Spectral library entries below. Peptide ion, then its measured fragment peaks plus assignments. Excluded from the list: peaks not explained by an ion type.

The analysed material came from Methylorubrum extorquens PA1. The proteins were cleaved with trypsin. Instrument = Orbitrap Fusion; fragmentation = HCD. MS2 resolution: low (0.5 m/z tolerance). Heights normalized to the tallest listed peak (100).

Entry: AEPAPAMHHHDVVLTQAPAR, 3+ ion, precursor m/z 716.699
201.07;16 b2
229.07;11 y2-17
246.16;12 y2
298.18;7 b3
341.27;8 a4
343.38;9 y3
369.19;7 b4
414.24;7 y4
594.36;72 y16(3+)
643.42;13 y6
650.35;73 y18(3+) or b7-18
741.31;11 y13(2+)
756.70;15 y7
806.75;12 y14(2+)
842.24;8 y15(2+)
890.88;100 y16(2+)
926.15;11 y17(2+)
974.78;46 y18(2+)
Match confidence: 99%